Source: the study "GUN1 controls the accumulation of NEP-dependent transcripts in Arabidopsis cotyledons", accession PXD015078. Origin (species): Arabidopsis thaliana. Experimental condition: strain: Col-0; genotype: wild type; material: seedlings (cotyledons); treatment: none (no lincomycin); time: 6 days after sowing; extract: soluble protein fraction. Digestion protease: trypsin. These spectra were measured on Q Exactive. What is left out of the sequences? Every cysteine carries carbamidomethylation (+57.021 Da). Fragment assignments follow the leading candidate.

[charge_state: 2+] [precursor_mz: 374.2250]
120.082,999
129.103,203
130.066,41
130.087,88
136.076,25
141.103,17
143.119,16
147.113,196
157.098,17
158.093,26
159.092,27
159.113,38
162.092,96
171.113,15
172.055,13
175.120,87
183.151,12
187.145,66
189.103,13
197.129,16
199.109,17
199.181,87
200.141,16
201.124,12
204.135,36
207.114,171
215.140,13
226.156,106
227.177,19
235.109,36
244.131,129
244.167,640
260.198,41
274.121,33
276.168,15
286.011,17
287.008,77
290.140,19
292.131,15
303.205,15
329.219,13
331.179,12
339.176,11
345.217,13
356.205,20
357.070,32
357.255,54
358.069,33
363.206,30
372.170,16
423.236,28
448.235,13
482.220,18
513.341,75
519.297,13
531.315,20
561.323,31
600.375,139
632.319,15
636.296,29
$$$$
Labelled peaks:
120.082 immonium F
129.103 y1-H2O
130.087 y1-NH3
147.113 y1
157.098 int GV
207.114 a2
226.156 y2-H2O
235.109 b2
244.131 int SGV
244.167 y2
274.121 b3-H2O
292.131 b3
357.255 y3
513.341 y5
600.375 y6
Ranking:
1. FSGVIPK - 0.99
Molecular formula: C36H58N8O9
Share of listed intensity explained: 70%
Cleavages seen: 6 of 6
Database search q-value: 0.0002
Order taken from the database: none